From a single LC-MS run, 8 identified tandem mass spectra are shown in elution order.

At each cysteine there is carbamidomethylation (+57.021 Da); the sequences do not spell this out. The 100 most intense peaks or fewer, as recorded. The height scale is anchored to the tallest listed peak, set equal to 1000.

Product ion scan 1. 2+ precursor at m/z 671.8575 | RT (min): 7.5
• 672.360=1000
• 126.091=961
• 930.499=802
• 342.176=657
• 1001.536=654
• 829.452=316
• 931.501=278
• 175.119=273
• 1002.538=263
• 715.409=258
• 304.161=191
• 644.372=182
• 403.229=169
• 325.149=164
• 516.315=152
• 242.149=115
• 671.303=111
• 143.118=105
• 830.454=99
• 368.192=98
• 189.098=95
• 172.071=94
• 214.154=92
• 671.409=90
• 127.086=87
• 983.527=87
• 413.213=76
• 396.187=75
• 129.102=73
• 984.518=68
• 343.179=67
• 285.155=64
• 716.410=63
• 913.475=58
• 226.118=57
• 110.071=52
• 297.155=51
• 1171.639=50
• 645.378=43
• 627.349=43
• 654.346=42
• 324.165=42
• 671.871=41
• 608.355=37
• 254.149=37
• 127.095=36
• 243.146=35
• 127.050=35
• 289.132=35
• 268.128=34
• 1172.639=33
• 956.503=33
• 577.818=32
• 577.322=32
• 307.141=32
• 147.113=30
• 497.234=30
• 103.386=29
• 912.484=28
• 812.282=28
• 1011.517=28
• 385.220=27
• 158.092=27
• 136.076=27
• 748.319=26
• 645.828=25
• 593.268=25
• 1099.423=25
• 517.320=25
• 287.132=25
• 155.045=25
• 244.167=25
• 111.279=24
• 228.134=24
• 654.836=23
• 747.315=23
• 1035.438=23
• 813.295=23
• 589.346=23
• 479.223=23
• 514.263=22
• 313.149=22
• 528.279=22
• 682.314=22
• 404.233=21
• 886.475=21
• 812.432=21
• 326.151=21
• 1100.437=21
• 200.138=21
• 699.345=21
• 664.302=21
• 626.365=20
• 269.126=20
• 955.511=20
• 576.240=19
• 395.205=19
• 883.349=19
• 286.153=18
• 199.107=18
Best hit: GNK[Acetyl]ATNAQLVER
Probability correct: 99%
Backbone bonds with an ion: 10 of 11
Order not fixed by the main ion series: G1-N2
Peak labels:
- immonium K(ac)-17, 126.091
- immonium K(ac)-17+i, 127.095
- immonium K(ac), 143.118
- b2-17, 155.045
- y1-17, 158.092
- b2, 172.071
- y1, 175.119
- int(K[Acetyl]A-28), 214.154
- int(K[Acetyl]A), 242.149
- int(NK[Acetyl]), 285.155
- y2-18, 286.153
- y2-17, 287.132
- y2, 304.161
- b3-18, 324.165
- b3-17, 325.149
- b3-17+i, 326.151
- b3, 342.176
- b3+i, 343.179
- y3-18, 385.220
- b4-18, 395.205
- b4-17, 396.187
- y3, 403.229
- y3+i, 404.233
- b4, 413.213
- b5-17, 497.234
- b5, 514.263
- y4, 516.315
- y4+i, 517.320
- y10-18^2, 577.322
- y5-18, 626.365
- y5-17, 627.349
- y5, 644.372
- y5+i, 645.378
- b7-17, 682.314
- b7, 699.345
- y6, 715.409
- y6+i, 716.410
- y7-17, 812.432
- y7, 829.452
- y7+i, 830.454
- y8-18, 912.484
- y8-17, 913.475
- y8, 930.499
- y8+i, 931.501
- y9-18, 983.527
- y9, 1001.536
- y9+i, 1002.538
- y10, 1171.639
- y10+i, 1172.639

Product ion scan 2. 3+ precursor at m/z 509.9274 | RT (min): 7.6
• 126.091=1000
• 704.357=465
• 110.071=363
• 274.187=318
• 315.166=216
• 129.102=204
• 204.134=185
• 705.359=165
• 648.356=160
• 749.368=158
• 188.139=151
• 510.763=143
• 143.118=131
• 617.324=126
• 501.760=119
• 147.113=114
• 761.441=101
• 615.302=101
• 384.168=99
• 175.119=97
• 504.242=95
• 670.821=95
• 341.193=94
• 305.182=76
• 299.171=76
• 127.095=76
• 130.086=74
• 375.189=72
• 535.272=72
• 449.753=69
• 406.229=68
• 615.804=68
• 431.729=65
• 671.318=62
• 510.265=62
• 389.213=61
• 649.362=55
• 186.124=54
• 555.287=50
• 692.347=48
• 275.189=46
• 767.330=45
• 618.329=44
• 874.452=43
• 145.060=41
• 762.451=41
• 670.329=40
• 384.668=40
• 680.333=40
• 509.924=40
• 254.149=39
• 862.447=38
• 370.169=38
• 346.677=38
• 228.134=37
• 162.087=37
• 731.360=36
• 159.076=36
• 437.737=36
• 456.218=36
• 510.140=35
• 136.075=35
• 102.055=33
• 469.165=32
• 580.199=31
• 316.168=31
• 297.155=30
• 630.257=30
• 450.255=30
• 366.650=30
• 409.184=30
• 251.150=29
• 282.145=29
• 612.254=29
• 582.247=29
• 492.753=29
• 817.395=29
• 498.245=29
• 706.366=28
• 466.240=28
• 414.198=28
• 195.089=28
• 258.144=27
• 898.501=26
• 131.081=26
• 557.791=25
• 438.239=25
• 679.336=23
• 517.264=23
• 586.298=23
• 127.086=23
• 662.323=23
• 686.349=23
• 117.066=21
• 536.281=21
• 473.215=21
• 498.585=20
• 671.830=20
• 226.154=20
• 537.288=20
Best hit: K[Acetyl]QDSEHLLETTGK
Probability correct: 99%
Backbone bonds with an ion: 11 of 12
Order not fixed by the main ion series: S4-E5
Peak labels:
- immonium E, 102.055
- immonium H, 110.071
- immonium K(ac)-17, 126.091
- immonium K(ac)-17+i, 127.095
- y1-18, 129.102
- y1-17, 130.086
- a1, 143.118
- y1, 147.113
- y2-18, 186.124
- y2, 204.134
- b2-17, 282.145
- b2, 299.171
- y3, 305.182
- b6^2, 384.168
- b6^2+i, 384.668
- y4, 406.229
- b3, 414.198
- y8^2, 449.753
- y8^2+i, 450.255
- int(DSEH), 469.165
- precursor^3, 509.924
- y5-18, 517.264
- y5, 535.272
- y10^2, 557.791
- y11^2, 615.302
- y11^2+i, 615.804
- y6, 648.356
- y6+i, 649.362
- y12-18^2, 670.329
- y12-17^2, 670.821
- y12-17^2+i, 671.318
- y12^2, 679.336
- y7, 761.441
- y7+i, 762.451
- b6, 767.330
- y8, 898.501

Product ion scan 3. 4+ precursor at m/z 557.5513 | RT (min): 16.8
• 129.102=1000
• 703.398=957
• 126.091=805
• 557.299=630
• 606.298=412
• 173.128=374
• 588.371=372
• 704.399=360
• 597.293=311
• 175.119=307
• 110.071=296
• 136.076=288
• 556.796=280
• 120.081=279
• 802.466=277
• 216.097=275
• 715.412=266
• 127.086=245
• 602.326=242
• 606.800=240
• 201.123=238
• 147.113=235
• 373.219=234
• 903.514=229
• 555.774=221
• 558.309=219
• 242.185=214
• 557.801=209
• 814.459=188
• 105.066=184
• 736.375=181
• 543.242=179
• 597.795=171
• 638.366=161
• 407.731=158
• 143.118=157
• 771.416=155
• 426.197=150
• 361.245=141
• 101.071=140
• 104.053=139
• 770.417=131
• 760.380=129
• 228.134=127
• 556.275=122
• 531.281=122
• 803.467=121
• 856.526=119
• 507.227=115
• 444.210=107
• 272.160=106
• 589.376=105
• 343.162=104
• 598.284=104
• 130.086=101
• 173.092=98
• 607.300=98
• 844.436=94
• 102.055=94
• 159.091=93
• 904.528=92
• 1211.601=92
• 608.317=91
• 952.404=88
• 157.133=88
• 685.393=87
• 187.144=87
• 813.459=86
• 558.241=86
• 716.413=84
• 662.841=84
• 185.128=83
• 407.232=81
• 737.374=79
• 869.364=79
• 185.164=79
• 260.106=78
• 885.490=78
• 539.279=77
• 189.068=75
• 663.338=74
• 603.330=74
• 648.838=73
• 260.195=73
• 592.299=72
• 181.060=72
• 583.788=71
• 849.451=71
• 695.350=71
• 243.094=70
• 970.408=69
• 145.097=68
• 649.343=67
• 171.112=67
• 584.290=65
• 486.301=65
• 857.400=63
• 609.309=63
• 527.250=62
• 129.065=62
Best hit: LKAEVSHTEDTITVDGK[Acetyl]TIK
Probability correct: 99%
Backbone bonds with an ion: 10 of 19
Order not fixed by the main ion series: L1-K2, A3-D10, G16-K17
Peak labels:
- immonium E, 102.055
- immonium H, 110.071
- immonium K(ac)-17, 126.091
- y1-18, 129.102
- y1-17, 130.086
- immonium K(ac), 143.118
- y1, 147.113
- b2, 242.185
- y2, 260.195
- int(DGK[Acetyl]), 343.162
- y3, 361.245
- y10^3, 373.219
- int(DGK[Acetyl]T), 444.210
- b10^2, 555.774
- b10^2+i, 556.275
- y5, 588.371
- y5+i, 589.376
- b11-18^2, 597.293
- b11-18^2+i, 597.795
- b11^2, 606.298
- b11^2+i, 606.800
- b11^2+2i, 607.300
- b12^2, 662.841
- b12^2+i, 663.338
- y6-18, 685.393
- y6, 703.398
- y6+i, 704.399
- y7, 802.466
- y7+i, 803.467
- b8-17, 849.451
- y8, 903.514

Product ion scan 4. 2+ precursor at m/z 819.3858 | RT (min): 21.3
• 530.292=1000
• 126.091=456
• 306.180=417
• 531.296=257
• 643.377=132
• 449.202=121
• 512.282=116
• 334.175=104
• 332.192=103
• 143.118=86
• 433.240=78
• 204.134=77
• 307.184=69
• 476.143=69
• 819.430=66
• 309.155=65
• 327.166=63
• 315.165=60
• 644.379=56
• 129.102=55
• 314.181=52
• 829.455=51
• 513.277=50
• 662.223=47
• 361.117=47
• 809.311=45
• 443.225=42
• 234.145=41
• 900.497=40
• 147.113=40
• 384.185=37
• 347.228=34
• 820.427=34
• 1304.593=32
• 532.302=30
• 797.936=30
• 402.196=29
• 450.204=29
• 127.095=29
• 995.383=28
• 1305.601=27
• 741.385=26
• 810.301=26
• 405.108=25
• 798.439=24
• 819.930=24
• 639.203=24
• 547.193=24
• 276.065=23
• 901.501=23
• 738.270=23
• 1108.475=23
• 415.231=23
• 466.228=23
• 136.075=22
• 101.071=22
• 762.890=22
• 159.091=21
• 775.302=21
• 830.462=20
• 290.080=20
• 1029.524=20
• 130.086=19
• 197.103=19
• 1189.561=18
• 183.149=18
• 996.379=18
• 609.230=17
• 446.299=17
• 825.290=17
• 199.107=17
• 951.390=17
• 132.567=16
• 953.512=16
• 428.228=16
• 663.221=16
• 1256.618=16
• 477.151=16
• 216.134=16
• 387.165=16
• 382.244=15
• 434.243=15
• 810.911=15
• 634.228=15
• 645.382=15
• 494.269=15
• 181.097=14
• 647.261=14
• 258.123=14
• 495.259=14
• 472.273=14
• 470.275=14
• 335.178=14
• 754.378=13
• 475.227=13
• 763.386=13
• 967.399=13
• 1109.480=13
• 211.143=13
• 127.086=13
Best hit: K[Acetyl]YDCEAWIPTQGK
Probability correct: 99%
Backbone bonds with an ion: 11 of 12
Order not fixed by the main ion series: K1-Y2
Peak labels:
- immonium Q, 101.071
- immonium K(ac)-17, 126.091
- immonium K(ac)-17+i, 127.095
- y1-18, 129.102
- y1-17, 130.086
- immonium Y, 136.075
- a1, 143.118
- y1, 147.113
- immonium W, 159.091
- int(PT-18), 181.097
- int(IP-28), 183.149
- int(PT), 199.107
- y2, 204.134
- int(IP), 211.143
- int(AW), 258.123
- int(DC), 276.065
- int(CE), 290.080
- a2, 306.180
- a2+i, 307.184
- int(PTQ-18), 309.155
- y3-18, 314.181
- y3-17, 315.165
- int(PTQ), 327.166
- y3, 332.192
- b2, 334.175
- b2+i, 335.178
- int(CEA), 361.117
- int(PTQG), 384.185
- int(EAW), 387.165
- int(DCE), 405.108
- y7^2, 415.231
- y4, 433.240
- y4+i, 434.243
- b3, 449.202
- b3+i, 450.204
- int(DCEA), 476.143
- int(DCEA)+i, 477.151
- y5-18, 512.282
- y5, 530.292
- y5+i, 531.296
- y5+2i, 532.302
- int(CEAW), 547.193
- b4, 609.230
- y6, 643.377
- y6+i, 644.379
- y6+2i, 645.382
- b5, 738.270
- b6, 809.311
- y7, 829.455
- y7+i, 830.462
- y8, 900.497
- y8+i, 901.501
- a7, 967.399
- b7, 995.383
- b7+i, 996.379
- b8, 1108.475
- b8+i, 1109.480
- y10, 1189.561
- y11, 1304.593
- y11+i, 1305.601

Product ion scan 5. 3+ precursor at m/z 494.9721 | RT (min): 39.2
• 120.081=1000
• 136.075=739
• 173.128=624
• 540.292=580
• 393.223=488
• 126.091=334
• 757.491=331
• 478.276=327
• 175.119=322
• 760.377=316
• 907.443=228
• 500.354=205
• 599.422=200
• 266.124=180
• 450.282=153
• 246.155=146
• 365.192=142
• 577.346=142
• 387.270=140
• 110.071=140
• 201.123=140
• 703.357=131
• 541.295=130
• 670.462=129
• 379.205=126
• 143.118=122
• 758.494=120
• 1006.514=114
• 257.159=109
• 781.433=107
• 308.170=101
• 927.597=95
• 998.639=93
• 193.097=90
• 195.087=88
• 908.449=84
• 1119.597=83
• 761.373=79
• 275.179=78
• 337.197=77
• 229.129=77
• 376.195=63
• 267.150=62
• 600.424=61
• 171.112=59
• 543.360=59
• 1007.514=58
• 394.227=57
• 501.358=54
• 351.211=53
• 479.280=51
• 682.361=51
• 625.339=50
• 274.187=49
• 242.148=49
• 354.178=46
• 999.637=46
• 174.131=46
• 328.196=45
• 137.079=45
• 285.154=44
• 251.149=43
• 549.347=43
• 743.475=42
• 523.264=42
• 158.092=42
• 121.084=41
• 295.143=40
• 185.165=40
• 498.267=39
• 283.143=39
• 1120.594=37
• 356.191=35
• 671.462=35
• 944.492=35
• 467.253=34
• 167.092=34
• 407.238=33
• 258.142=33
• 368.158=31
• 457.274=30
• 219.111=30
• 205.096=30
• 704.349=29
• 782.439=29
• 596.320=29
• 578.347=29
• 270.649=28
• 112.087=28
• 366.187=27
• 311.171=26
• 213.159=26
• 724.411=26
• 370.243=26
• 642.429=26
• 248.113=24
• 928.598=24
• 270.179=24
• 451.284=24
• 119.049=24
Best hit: SLGGGIAK[Acetyl]SAVLLVR
Probability correct: 99%
Backbone bonds with an ion: 11 of 14
Order not fixed by the main ion series: S1-L2, G4-I6
Peak labels:
- immonium R-17, 112.087
- immonium K(ac)-17, 126.091
- immonium K(ac), 143.118
- y1-17, 158.092
- a2, 173.128
- a2+i, 174.131
- y1, 175.119
- b2, 201.123
- int(GIA), 242.148
- y2-17, 257.159
- b3, 258.142
- y2, 274.187
- int(LGGG), 285.154
- b5-18, 354.178
- y3-17, 370.243
- y3, 387.270
- y4, 500.354
- y4+i, 501.358
- y5, 599.422
- y5+i, 600.424
- y6, 670.462
- y6+i, 671.462
- y7, 757.491
- y7+i, 758.494
- y8, 927.597
- y8+i, 928.598
- y9, 998.639
- y9+i, 999.637

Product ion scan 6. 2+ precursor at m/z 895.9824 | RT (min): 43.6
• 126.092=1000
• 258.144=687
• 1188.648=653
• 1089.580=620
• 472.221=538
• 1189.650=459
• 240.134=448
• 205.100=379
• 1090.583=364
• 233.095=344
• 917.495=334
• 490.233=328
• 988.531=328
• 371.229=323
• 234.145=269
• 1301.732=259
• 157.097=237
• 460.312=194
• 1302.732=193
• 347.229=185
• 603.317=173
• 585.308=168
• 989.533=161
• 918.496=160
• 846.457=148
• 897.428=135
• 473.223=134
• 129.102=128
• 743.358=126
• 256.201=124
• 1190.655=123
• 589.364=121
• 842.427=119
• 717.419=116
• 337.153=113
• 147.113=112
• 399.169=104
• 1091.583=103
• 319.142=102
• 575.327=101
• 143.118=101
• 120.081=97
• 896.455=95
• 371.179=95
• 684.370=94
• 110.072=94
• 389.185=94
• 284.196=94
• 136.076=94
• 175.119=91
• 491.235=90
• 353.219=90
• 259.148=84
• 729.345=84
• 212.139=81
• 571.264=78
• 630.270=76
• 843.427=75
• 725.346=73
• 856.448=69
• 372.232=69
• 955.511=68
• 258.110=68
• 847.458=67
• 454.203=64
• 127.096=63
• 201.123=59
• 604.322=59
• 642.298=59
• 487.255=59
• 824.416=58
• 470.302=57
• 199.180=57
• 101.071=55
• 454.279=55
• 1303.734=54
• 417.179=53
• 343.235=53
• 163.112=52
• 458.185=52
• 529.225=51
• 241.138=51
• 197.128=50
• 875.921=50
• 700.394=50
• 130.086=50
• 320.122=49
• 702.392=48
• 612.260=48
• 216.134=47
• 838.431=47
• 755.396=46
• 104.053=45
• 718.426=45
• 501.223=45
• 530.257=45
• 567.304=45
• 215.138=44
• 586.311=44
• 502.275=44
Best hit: TMSK[Acetyl]IVTAAEQELLSK
Probability correct: 99%
Backbone bonds with an ion: 12 of 15
Order not fixed by the main ion series: T1-M2, S3-K4, Q11-E12
Peak labels:
- immonium Q, 101.071
- immonium M, 104.053
- immonium K(ac)-17, 126.092
- immonium K(ac)-17+i, 127.096
- y1-18, 129.102
- y1-17, 130.086
- immonium K(ac), 143.118
- y1, 147.113
- int(VT), 201.123
- a2, 205.100
- y2-18, 216.134
- b2, 233.095
- y2, 234.145
- int(SK[Acetyl]-18), 240.134
- int(SK[Acetyl]-18)+i, 241.138
- int(K[Acetyl]I-28), 256.201
- int(EQ), 258.110
- int(SK[Acetyl]), 258.144
- int(SK[Acetyl])+i, 259.148
- int(K[Acetyl]I), 284.196
- y3, 347.229
- int(SK[Acetyl]I-18), 353.219
- int(SK[Acetyl]I), 371.229
- int(SK[Acetyl]I)+i, 372.232
- int(MSK[Acetyl]), 389.185
- int(AEQE), 458.185
- y4, 460.312
- b4-18, 472.221
- b4-18+i, 473.223
- b4, 490.233
- b4+i, 491.235
- a5, 575.327
- b5-18, 585.308
- b5-18+i, 586.311
- b5, 603.317
- b5+i, 604.322
- b6-18, 684.370
- y6-17, 700.394
- b6, 702.392
- y6, 717.419
- y6+i, 718.426
- y7, 846.457
- y7+i, 847.458
- y8, 917.495
- y8+i, 918.496
- y9, 988.531
- y9+i, 989.533
- y10, 1089.580
- y10+i, 1090.583
- y10+2i, 1091.583
- y11, 1188.648
- y11+i, 1189.650
- y11+2i, 1190.655
- y12, 1301.732
- y12+i, 1302.732
- y12+2i, 1303.734

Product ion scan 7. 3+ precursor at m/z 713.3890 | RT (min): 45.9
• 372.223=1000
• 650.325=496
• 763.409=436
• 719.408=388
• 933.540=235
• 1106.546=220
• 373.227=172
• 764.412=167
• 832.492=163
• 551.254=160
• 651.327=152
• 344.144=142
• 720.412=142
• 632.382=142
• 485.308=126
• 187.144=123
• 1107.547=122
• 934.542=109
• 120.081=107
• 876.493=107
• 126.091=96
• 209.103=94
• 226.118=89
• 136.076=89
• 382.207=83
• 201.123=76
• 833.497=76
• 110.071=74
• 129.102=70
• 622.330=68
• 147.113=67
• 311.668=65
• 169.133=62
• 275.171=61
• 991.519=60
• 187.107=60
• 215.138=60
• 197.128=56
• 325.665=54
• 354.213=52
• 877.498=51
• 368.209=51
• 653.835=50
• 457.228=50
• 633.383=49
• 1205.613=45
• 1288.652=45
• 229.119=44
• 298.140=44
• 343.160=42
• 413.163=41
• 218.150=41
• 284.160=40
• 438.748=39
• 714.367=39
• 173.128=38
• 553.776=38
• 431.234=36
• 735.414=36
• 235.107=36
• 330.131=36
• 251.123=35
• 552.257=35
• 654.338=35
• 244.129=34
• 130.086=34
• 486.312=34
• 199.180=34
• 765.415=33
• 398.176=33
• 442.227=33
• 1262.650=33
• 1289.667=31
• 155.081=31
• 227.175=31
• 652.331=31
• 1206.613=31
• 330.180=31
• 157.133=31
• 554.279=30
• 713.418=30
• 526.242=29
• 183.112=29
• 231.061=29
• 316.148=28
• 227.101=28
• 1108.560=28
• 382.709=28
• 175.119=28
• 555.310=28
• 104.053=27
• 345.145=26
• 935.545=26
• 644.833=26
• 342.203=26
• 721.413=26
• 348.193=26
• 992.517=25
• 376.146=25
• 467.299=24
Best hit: AHGDK[Acetyl]VILDDVTLSFLPGAK
Probability correct: 99%
Backbone bonds with an ion: 16 of 19
Order not fixed by the main ion series: A1-H2, G3-K5
Peak labels:
- immonium H, 110.071
- immonium F, 120.081
- immonium K(ac)-17, 126.091
- y1-18, 129.102
- y1-17, 130.086
- y1, 147.113
- int(PG), 155.081
- int(TL-28), 187.144
- int(TL-18), 197.128
- int(IL-28), 199.180
- y2-17, 201.123
- b2, 209.103
- int(TL), 215.138
- y2, 218.150
- int(PGA), 226.118
- int(IL), 227.175
- int(LD), 229.119
- int(DD), 231.061
- int(SF), 235.107
- y3, 275.171
- int(DVT-18), 298.140
- int(DVT), 316.148
- b6^2, 325.665
- int(DDV), 330.131
- int(LSF-18), 330.180
- int(ILD), 342.203
- int(GDK[Acetyl]), 343.160
- int(LDD), 344.144
- int(LDD)+i, 345.145
- int(LSF), 348.193
- y4-18, 354.213
- y4, 372.223
- y4+i, 373.227
- b7^2, 382.207
- b7^2+i, 382.709
- b8^2, 438.748
- int(GDK[Acetyl]V), 442.227
- int(ILDD), 457.228
- y5, 485.308
- y5+i, 486.312
- b5, 551.254
- b5+i, 552.257
- b10^2, 553.776
- b10^2+i, 554.279
- a6, 622.330
- y6, 632.382
- y6+i, 633.383
- b12-18^2, 644.833
- b6, 650.325
- b6+i, 651.327
- b6+2i, 652.331
- b12^2, 653.835
- b12^2+i, 654.338
- y7, 719.408
- y7+i, 720.412
- y7+2i, 721.413
- a7, 735.414
- b7, 763.409
- b7+i, 764.412
- b7+2i, 765.415
- y8, 832.492
- y8+i, 833.497
- b8, 876.493
- b8+i, 877.498
- y9, 933.540
- y9+i, 934.542
- y9+2i, 935.545
- b9, 991.519
- b9+i, 992.517
- b10, 1106.546
- b10+i, 1107.547
- b10+2i, 1108.560
- b11, 1205.613
- b11+i, 1206.613
- y12, 1262.650
- b12-18, 1288.652
- b12-18+i, 1289.667

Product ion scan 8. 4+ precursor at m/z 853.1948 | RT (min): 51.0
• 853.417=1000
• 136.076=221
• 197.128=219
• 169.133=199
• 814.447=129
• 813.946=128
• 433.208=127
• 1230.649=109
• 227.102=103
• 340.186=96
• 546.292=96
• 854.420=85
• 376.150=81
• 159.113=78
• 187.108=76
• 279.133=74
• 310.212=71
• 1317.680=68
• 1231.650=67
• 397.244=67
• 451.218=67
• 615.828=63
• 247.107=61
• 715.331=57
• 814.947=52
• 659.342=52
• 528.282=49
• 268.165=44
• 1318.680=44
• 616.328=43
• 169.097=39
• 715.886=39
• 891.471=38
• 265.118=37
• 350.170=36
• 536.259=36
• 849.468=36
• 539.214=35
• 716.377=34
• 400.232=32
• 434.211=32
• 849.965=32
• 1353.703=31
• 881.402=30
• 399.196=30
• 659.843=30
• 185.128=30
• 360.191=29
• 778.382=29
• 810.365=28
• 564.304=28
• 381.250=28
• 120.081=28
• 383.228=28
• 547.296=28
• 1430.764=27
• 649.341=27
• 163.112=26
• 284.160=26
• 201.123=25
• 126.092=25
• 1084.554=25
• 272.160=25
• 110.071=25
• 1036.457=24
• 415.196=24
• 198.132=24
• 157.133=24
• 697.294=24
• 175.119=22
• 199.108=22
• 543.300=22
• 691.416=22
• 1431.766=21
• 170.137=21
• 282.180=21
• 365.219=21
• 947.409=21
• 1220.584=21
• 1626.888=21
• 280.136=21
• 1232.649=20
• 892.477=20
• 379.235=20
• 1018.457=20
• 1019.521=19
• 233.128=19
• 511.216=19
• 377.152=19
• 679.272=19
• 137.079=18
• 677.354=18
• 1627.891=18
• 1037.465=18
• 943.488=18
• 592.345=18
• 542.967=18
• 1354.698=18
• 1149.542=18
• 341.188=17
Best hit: SVYTLPELPYDYSALAPVISPEIIELHHDK
Probability correct: 99%
Backbone bonds with an ion: 14 of 29
Order not fixed by the main ion series: S1-V2, P6-L15, P17-V18, P21-I23, H28-K30
Peak labels:
- immonium H, 110.071
- immonium Y, 136.076
- immonium Y+i, 137.079
- int(AL-28), 157.133
- a2, 159.113
- b2-18, 169.097
- int(PV-28), 169.133
- int(PV-28)+i, 170.137
- int(AL), 185.128
- b2, 187.108
- int(PV), 197.128
- int(PV)+i, 198.132
- int(PE-28), 199.108
- int(IS), 201.123
- int(PE), 227.102
- int(YT-18), 247.107
- int(YT), 265.118
- int(APV), 268.165
- int(SAL), 272.160
- int(LAP), 282.180
- int(PVI), 310.212
- int(LPE), 340.186
- int(LPE)+i, 341.188
- b3, 350.170
- int(PYD), 376.150
- int(PYD)+i, 377.152
- int(LAPV), 381.250
- int(PVIS), 397.244
- y3, 399.196
- b4-18, 433.208
- b4-18+i, 434.211
- b4, 451.218
- y4, 536.259
- int(PYDY), 539.214
- y14^3, 542.967
- y14^3+i, 543.300
- b5-18, 546.292
- b5-18+i, 547.296
- b5, 564.304
- y10^2, 615.828
- y10^2+i, 616.328
- y5, 649.341
- y11^2, 659.342
- y11^2+i, 659.843
- int(PELPYD), 715.331
- y12^2, 715.886
- y6, 778.382
- y14^2, 813.946
- y14^2+i, 814.447
- y14^2+2i, 814.947
- y15^2, 849.468
- y15^2+i, 849.965
- y7, 891.471
- y7+i, 892.477
- y10, 1230.649
- y10+i, 1231.650
- y10+2i, 1232.649
- y11, 1317.680
- y11+i, 1318.680
- y12, 1430.764
- y12+i, 1431.766
- y14, 1626.888
- y14+i, 1627.891

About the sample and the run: Biological source: Streptomyces coelicolor. The study maps lysine acetylation and succinylation in Streptomyces coelicolor and tests how deleting the sirtuin-type deacylases CobB1 and CobB2 changes them. Wild type was profiled for the acetylome, and wild type, ∆SccobB1 and ∆SccobB2 were quantified in three biological replicates after antibody enrichment of acetylated or succinylated peptides. Mycelium from TSB with 50 mM glucose was lysed in urea buffer with deacetylase inhibitors, TCA-precipitated and trypsin-digested. Acetyl- or succinyl-lysine peptides were enriched with antibody beads and run by nanoLC-MS/MS, data-dependent top 20, on a Q Exactive Orbitrap. Conditions of this sample: strain: M145; material: mycelium cells; medium: TSB with 50 mM glucose; time: log phase, 2 days. The digest was prepared with trypsin. The measurements used Q Exactive HF-X as the mass spectrometer and HCD for fragmentation.